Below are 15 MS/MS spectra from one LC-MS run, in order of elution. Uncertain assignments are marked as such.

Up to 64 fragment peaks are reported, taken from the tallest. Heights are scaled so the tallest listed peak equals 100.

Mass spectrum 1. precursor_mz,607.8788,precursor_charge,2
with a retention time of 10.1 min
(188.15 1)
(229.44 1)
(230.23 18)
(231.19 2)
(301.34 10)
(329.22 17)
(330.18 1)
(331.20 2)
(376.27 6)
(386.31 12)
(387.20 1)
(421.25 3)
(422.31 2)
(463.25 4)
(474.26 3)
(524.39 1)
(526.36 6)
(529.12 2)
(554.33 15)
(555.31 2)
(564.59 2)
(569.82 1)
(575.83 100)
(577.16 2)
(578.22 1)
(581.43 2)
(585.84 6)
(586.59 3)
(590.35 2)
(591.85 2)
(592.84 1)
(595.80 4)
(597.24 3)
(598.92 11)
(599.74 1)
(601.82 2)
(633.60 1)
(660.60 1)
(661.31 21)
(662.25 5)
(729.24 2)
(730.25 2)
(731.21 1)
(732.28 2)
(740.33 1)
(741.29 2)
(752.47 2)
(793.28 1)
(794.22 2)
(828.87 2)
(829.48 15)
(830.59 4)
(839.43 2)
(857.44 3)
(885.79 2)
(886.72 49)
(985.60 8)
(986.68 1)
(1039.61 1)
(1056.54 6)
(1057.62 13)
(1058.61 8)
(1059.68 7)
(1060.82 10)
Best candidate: [+229.1629]-VGPAPTSK[+229.1629] (confidence 99%)
Fragment ions:
m/z 376.27: y1
m/z 463.25: y2
m/z 661.31: y4
m/z 331.20: y4++
m/z 732.28: y5
m/z 829.48: y6
m/z 886.72: y7
m/z 329.22: b1
m/z 386.31: b2
m/z 554.33: b4
m/z 752.47: b6
m/z 839.43: b7
m/z 301.34: a1
m/z 526.36: a4
m/z 598.92: precursor-H2O++
m/z 387.20: b2 isotope
m/z 555.31: b4 isotope
m/z 662.25: y4 isotope
m/z 830.59: y6 isotope

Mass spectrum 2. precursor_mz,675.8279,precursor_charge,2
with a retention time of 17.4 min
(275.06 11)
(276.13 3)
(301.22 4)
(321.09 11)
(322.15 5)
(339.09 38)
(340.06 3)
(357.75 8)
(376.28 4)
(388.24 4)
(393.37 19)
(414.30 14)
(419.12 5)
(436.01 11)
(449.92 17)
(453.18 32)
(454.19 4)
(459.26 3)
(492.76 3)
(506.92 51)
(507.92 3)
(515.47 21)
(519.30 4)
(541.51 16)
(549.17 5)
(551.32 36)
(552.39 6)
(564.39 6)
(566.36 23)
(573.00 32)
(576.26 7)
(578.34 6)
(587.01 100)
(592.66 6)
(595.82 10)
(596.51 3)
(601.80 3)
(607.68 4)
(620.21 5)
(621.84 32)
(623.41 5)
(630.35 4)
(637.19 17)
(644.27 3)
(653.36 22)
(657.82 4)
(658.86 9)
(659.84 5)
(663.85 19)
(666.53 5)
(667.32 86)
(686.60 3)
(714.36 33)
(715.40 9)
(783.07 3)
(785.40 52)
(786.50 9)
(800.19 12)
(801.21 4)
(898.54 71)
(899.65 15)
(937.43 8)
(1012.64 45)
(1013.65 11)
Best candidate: [+229.1629]-AIHYALNC[+57.0215]C[+57.0215] (confidence 99%)
Fragment ions:
m/z 339.09: y2
m/z 453.18: y3
m/z 566.36: y4
m/z 637.19: y5
m/z 800.19: y6
m/z 937.43: y7
m/z 301.22: b1
m/z 414.30: b2
m/z 551.32: b3
m/z 714.36: b4
m/z 357.75: b4++
m/z 785.40: b5
m/z 393.37: b5++
m/z 898.54: b6
m/z 449.92: b6++
m/z 1012.64: b7
m/z 506.92: b7++
m/z 587.01: b8++
m/z 321.09: y2-H2O
m/z 436.01: y3-NH3
m/z 549.17: y4-NH3
m/z 620.21: y5-NH3
m/z 454.19: y3 isotope
m/z 552.39: b3 isotope
m/z 715.40: b4 isotope
m/z 786.50: b5 isotope
m/z 801.21: y6 isotope
m/z 899.65: b6 isotope
m/z 1013.65: b7 isotope

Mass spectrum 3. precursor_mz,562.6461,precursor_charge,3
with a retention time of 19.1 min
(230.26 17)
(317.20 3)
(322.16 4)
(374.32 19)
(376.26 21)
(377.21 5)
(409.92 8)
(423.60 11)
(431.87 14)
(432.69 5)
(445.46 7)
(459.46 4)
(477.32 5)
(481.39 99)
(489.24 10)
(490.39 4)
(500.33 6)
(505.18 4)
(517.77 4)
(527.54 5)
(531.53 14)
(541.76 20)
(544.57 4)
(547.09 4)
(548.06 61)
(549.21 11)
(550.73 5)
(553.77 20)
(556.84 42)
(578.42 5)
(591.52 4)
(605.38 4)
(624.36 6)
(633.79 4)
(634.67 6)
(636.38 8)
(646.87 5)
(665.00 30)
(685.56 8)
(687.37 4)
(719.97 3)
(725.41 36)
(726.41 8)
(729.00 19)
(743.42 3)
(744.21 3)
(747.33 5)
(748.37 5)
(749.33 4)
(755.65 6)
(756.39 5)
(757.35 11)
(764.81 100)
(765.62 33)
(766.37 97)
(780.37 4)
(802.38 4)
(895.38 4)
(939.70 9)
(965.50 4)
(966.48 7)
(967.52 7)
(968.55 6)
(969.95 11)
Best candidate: [+229.1629]-STLVGHDTFTK[+229.1629] with a sodium ion in place of a proton (+21.982 Da) (unlocalised) (confidence 90%)
Fragment ions:
m/z 376.26: y1
m/z 477.32: y2
m/z 624.36: y3
m/z 725.41: y4
m/z 431.87: y5++
m/z 500.33: y6++
m/z 578.42: y8++
m/z 685.56: y10++
m/z 317.20: b1
m/z 687.37: b5
m/z 481.39: b7++
m/z 605.38: b9++
m/z 531.53: b3 or b8++
m/z 556.84: precursor-H2O+++
m/z 377.21: y1 isotope
m/z 726.41: y4 isotope

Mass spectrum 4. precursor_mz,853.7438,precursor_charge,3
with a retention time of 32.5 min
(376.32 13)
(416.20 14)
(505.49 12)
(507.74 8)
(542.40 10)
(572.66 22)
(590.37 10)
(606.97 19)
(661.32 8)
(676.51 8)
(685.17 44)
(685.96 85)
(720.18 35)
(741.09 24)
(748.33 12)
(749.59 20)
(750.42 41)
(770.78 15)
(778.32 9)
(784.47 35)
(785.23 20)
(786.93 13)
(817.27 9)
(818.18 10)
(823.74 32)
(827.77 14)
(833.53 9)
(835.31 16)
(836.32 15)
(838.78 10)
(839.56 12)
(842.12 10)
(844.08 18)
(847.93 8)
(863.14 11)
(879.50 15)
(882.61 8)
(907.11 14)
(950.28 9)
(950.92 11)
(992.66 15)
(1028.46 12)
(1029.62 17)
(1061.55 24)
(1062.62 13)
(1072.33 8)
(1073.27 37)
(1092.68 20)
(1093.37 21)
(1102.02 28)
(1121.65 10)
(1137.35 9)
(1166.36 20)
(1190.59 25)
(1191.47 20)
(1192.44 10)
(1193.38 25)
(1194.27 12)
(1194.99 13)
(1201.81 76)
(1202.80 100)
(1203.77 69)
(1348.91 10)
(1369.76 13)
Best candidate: no confident match

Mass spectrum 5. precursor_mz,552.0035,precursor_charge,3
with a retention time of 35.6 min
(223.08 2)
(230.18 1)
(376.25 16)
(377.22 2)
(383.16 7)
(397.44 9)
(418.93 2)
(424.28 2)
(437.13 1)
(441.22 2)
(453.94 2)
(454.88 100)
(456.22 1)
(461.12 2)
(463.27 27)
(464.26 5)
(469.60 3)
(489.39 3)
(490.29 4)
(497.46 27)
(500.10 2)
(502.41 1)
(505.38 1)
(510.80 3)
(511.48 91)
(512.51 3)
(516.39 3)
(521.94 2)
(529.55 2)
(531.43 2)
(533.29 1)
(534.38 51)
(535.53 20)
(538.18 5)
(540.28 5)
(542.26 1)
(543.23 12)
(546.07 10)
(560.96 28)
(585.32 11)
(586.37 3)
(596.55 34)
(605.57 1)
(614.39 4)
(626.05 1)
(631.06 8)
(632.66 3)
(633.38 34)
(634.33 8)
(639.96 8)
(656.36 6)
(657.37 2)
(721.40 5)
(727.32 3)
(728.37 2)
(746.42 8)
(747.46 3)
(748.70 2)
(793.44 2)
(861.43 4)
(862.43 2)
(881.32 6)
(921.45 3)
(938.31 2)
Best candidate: [+229.1629]-LLEAHDIVASK[+229.1629] (confidence 99%)
Fragment ions:
m/z 376.25: y1
m/z 463.27: y2
m/z 534.38: y3
m/z 633.38: y4
m/z 746.42: y5
m/z 861.43: y6
m/z 585.32: b3
m/z 793.44: b5
m/z 397.44: b5++
m/z 454.88: b6++
m/z 511.48: b7++
m/z 560.96: b8++
m/z 596.55: b9++
m/z 639.96: b10++
m/z 516.39: y3-H2O
m/z 631.06: b10-H2O++
m/z 546.07: precursor-H2O+++
m/z 377.22: y1 isotope
m/z 464.26: y2 isotope
m/z 586.37: b3 isotope
m/z 634.33: y4 isotope
m/z 747.46: y5 isotope
m/z 862.43: y6 isotope

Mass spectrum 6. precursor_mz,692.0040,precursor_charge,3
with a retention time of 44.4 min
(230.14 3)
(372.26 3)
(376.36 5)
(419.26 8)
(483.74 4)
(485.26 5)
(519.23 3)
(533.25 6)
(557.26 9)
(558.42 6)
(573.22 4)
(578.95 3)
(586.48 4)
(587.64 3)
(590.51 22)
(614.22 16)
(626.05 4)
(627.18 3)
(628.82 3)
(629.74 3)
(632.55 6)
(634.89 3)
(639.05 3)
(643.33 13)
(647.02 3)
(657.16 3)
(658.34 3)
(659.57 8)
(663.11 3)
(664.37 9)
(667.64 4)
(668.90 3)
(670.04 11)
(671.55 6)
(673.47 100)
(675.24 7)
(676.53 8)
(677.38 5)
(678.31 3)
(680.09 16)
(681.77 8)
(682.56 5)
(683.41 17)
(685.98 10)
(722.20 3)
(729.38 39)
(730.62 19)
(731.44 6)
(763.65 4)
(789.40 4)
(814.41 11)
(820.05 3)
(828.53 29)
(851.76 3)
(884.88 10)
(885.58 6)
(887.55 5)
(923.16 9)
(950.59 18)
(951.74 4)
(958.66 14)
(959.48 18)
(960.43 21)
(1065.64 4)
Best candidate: [+229.1629]-AALEDSSGSSELQEIMR and a sodium ion in place of a proton (+21.982 Da), position not fixed by the fragments (confidence 90%)
Fragment ions:
m/z 419.26: y3
m/z 789.40: y6
m/z 673.47: y12++
m/z 887.55: y16++
m/z 372.26: b2
m/z 485.26: b3
m/z 614.22: b4
m/z 729.38: b5
m/z 960.43: b8
m/z 643.33: b11++
m/z 828.53: b14++
m/z 884.88: b15++
m/z 950.59: b16++
m/z 664.37: y12-H2O++
m/z 685.98: precursor-H2O+++

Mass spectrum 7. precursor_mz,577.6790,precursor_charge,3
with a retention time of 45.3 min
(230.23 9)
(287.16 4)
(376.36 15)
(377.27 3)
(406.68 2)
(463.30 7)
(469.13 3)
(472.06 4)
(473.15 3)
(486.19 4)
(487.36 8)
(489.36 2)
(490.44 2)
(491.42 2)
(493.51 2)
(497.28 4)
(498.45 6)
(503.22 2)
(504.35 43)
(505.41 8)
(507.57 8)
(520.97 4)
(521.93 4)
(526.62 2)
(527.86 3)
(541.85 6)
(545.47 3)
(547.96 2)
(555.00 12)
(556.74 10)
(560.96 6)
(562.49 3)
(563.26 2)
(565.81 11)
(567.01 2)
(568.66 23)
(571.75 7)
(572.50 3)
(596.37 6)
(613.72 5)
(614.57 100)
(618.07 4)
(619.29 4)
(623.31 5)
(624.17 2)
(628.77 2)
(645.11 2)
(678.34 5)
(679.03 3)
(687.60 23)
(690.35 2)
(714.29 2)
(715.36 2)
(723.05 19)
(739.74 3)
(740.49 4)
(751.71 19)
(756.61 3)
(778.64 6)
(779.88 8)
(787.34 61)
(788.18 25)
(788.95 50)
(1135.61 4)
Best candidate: unassigned

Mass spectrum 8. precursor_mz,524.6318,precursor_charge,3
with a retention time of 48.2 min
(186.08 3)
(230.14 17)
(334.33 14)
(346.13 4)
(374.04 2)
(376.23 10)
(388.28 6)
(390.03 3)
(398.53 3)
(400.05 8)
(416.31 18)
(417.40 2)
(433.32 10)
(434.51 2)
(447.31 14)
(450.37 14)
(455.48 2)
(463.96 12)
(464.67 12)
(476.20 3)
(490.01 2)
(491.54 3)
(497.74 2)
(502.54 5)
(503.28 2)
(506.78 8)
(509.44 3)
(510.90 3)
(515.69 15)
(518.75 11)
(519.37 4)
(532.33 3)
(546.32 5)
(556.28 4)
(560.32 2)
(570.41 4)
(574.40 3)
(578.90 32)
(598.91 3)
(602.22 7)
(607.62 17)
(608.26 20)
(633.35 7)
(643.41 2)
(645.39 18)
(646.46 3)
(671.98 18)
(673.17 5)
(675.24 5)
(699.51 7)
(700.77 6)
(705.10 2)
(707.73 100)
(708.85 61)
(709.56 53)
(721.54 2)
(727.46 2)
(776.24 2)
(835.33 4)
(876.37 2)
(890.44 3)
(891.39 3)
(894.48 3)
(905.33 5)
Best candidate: [+229.1629]-GEVFNELVGK[+229.1629], carrying a sodium ion in place of a proton (+21.982 Da) at an undetermined site (confidence 90%)
Fragment ions:
m/z 376.23: y1
m/z 433.32: y2
m/z 532.33: y3
m/z 645.39: y4
m/z 578.90: y8++
m/z 643.41: y9++
m/z 416.31: b2
m/z 464.67: b6++
m/z 388.28: a2
m/z 518.75: precursor-H2O+++
m/z 417.40: b2 isotope
m/z 434.51: y2 isotope
m/z 646.46: y4 isotope

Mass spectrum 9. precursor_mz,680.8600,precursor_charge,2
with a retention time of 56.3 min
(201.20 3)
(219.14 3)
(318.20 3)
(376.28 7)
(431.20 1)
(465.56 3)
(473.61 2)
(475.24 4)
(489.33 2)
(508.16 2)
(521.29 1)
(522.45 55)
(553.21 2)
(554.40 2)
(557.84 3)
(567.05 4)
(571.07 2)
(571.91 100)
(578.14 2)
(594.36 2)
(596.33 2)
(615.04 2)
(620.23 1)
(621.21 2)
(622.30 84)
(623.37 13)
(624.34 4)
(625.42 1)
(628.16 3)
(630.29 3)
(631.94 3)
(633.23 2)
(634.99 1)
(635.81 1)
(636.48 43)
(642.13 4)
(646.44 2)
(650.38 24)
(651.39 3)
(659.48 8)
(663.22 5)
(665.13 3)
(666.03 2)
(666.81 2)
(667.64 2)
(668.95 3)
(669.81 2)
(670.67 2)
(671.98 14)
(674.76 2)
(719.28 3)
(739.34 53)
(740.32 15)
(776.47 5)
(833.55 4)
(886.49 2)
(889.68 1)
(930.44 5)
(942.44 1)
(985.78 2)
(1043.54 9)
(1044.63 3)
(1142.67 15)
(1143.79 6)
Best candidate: [+229.1629]-NMFPPNLVEA (confidence 99%)
Fragment ions:
m/z 219.14: y2
m/z 318.20: y3
m/z 431.20: y4
m/z 739.34: y7
m/z 886.49: y8
m/z 475.24: b2
m/z 622.30: b3
m/z 719.28: b4
m/z 930.44: b6
m/z 1043.54: b7
m/z 1142.67: b8
m/z 671.98: precursor-H2O++
m/z 623.37: b3 isotope
m/z 740.32: y7 isotope
m/z 1044.63: b7 isotope
m/z 1143.79: b8 isotope

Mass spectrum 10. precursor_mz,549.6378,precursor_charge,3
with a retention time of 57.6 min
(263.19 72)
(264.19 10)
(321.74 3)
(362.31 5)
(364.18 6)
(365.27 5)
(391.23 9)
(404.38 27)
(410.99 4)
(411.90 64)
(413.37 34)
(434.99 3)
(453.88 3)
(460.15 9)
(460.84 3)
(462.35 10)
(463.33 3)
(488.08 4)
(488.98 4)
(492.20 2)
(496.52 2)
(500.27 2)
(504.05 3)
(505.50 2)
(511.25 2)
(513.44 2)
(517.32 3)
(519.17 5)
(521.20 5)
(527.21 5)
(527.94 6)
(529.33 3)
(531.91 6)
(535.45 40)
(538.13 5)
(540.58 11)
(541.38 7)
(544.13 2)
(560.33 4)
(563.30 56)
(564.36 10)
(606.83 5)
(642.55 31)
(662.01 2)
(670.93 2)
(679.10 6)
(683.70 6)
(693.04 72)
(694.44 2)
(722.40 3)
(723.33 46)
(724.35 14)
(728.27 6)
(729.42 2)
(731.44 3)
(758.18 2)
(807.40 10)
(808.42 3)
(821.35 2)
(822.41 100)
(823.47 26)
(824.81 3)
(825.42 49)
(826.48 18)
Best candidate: [+229.1629]-VSSGYVPPPVATPF (confidence 99%)
Fragment ions:
m/z 263.19: y2
m/z 364.18: y3
m/z 825.42: y8
m/z 560.33: b4
m/z 723.33: b5
m/z 822.41: b6
m/z 411.90: b6++
m/z 460.15: b7++
m/z 642.55: b11++
m/z 693.04: b12++
m/z 807.40: y8-H2O
m/z 404.38: y8-H2O++
m/z 724.35: b5 isotope
m/z 808.42: y8-H2O isotope
m/z 823.47: b6 isotope
m/z 826.48: y8 isotope

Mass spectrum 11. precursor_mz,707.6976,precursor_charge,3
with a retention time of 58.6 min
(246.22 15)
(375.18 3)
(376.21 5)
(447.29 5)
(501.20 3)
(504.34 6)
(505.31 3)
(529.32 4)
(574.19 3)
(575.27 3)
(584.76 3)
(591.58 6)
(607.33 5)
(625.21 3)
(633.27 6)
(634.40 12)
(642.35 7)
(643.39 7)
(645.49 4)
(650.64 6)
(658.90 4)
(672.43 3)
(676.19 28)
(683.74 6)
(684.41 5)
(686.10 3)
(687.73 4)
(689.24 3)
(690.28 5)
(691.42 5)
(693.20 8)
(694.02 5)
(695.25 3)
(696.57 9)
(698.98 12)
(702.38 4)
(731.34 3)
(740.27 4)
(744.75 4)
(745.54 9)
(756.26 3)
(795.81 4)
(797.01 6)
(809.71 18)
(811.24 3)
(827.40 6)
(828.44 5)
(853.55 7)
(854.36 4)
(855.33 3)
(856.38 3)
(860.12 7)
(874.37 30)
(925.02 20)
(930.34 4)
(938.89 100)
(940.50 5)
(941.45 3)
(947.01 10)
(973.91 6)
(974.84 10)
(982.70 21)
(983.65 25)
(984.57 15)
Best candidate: [+229.1629]-WLLQGIPAGTAEEEEAR plus a sodium ion in place of a proton (+21.982 Da), site not determined (confidence 90%)
Fragment ions:
m/z 246.22: y2
m/z 375.18: y3
m/z 504.34: y4
m/z 633.27: y5
m/z 676.19: y13++
m/z 740.27: y14++
m/z 797.01: y15++
m/z 853.55: y16++
m/z 529.32: b2
m/z 642.35: b3
m/z 827.40: b5
m/z 940.50: b6
m/z 809.71: b13++
m/z 874.37: b14++
m/z 938.89: b15++
m/z 941.45: b6 isotope

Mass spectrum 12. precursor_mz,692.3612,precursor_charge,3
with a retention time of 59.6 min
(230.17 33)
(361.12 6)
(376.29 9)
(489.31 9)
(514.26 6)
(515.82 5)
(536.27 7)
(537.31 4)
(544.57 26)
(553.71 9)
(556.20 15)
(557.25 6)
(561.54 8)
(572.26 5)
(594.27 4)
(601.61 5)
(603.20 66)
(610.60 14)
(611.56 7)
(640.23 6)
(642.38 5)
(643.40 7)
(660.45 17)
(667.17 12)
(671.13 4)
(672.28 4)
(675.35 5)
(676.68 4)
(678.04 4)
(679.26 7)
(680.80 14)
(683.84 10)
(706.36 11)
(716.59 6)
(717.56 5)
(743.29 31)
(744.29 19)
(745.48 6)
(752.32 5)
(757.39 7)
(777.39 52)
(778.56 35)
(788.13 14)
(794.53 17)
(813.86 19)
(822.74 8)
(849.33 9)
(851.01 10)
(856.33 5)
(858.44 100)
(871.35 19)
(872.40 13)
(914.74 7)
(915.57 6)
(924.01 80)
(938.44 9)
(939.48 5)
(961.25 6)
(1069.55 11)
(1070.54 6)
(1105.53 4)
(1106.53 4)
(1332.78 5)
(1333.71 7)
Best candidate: [+229.1629]-ESFLAPSSGVQPTLAMPN (confidence 90%)
Fragment ions:
m/z 230.17: y2
m/z 361.12: y3
m/z 743.29: y7
m/z 871.35: y8
m/z 706.36: b4
m/z 777.39: b5
m/z 1105.53: b9
m/z 553.71: b9++
m/z 603.20: b10++
m/z 1332.78: b11
m/z 667.17: b11++
m/z 858.44: b15++
m/z 813.86: b14-H2O++ or b14-NH3++
m/z 744.29: y7 isotope
m/z 872.40: y8 isotope

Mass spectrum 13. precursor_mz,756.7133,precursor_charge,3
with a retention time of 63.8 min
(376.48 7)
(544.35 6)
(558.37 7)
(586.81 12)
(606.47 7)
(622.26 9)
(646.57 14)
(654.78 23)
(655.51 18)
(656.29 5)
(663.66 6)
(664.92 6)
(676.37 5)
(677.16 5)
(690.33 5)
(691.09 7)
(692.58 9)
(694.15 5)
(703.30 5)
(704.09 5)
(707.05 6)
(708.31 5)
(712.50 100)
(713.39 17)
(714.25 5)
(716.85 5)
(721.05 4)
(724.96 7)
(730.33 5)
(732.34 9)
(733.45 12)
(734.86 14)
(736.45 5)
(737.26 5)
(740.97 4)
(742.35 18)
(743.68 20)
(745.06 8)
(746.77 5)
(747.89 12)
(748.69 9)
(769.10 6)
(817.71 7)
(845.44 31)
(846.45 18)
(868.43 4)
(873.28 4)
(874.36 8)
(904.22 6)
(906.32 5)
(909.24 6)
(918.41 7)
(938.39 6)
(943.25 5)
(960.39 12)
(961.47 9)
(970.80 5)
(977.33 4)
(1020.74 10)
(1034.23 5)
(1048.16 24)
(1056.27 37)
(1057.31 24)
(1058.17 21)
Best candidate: [+229.1629]-YMIGVTYGGDDIPLSPYR plus a sodium ion in place of a proton (+21.982 Da), site not determined (confidence 40%)
Fragment ions:
m/z 732.34: y6
m/z 845.44: y7
m/z 960.39: y8
m/z 938.39: y17++
m/z 654.78: b10++
m/z 712.50: b11++
m/z 874.36: b14++
m/z 676.37: b4-H2O
m/z 846.45: y7 isotope
m/z 961.47: y8 isotope

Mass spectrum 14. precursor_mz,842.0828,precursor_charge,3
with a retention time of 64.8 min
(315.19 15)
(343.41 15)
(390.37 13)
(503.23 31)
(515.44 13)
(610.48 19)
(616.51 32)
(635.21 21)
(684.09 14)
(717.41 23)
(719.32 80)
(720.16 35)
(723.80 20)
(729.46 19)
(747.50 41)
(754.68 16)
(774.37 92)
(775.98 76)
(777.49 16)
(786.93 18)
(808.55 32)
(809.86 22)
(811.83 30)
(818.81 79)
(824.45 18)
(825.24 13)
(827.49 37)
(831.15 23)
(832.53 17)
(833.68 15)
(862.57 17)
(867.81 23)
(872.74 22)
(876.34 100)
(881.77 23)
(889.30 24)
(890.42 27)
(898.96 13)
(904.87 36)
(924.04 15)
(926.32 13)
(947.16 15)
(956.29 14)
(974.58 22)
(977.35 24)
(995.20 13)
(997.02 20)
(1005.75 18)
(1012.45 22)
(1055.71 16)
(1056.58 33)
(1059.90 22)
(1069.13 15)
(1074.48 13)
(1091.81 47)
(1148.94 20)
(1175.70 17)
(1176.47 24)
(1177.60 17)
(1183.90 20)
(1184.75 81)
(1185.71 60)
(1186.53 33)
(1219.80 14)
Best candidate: unidentified

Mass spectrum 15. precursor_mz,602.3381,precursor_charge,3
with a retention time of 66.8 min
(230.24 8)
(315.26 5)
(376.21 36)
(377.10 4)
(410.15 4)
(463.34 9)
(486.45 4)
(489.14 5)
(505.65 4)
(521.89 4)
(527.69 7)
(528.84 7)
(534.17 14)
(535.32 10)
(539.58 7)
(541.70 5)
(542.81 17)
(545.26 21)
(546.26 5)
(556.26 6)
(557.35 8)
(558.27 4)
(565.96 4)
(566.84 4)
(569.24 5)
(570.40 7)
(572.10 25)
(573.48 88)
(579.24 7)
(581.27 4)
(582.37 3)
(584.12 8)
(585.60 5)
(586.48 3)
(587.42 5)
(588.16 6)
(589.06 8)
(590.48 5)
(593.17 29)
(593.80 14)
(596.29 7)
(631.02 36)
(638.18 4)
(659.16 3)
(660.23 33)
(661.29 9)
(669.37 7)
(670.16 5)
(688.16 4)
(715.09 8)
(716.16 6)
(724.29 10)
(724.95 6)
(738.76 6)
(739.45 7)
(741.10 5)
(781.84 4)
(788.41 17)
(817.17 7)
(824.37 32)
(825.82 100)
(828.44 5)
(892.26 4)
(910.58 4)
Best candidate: none found

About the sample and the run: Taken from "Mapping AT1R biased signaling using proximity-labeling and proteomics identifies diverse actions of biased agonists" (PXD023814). The sample was obtained from Homo sapiens. Sample details: material: cells (streptavidin-enriched proximity-labeled proteins); genotype: doxycycline-inducible AT1R-APEX overexpression; extract: biotin-streptavidin enrichment; method: TMT multiplexed labeling, Orbitrap. Proteins were proteolysed with trypsin. Peptides were fragmented with CID. Fragment tolerance: 0.5 m/z.